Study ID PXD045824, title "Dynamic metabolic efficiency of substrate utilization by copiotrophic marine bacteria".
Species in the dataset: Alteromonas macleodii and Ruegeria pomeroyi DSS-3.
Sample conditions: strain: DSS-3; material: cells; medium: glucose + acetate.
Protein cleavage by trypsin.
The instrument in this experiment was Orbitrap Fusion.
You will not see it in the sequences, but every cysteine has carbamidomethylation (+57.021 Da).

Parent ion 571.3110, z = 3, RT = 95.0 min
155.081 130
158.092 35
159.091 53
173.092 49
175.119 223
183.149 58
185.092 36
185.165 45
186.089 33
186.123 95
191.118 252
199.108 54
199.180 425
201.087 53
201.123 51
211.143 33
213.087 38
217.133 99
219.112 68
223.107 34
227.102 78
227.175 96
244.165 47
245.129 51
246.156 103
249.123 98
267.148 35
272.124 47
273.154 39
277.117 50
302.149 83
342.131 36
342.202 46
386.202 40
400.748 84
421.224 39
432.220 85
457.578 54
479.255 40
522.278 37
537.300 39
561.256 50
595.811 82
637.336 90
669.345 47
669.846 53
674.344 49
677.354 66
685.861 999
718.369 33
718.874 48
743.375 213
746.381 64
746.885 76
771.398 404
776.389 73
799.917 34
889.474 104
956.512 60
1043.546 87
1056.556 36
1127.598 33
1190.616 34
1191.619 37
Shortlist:
#1 LIDPEAGTDRIGWLR (0.99)
Modifications: none | Precursor mass error: +3.4 ppm | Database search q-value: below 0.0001 | From protein: Dihydroorotase, multifunctional complex type (SPO0284, Q5LX78) | Position in protein: 11-25 | Taxon: Ruegeria pomeroyi | Residues whose order the peaks leave open: E5-A6, G7-D9, R10-L14
What each peak is: {"175.119": "y1", "400.748": "y6++", "537.300": "y9++", "637.336": "y11++", "685.861": "y12++", "457.578": "y12+++", "743.375": "y13++", "799.917": "y14++", "227.175": "b2", "342.202": "b3", "158.092": "y1-NH3", "1056.556": "y9-NH3", "1127.598": "y10-NH3", "677.354": "y12-NH3++", "199.180": "a2", "173.092": "internal-EA-CO", "185.092": "internal-DP-CO", "199.108": "internal-PE-CO", "201.087": "internal-EA", "213.087": "internal-DP", "227.102": "internal-PE", "342.131": "internal-DPE", "159.091": "Imm-W"}
Likely co-fragmented peptide: AFGPFFSGKPLEGEAR, 3+, precursor 570.63. Ions: b2 219.112, y2 246.156, y4 432.220, y6 674.344, y7 771.398, y9 956.512, y10 1043.546, y11 1190.616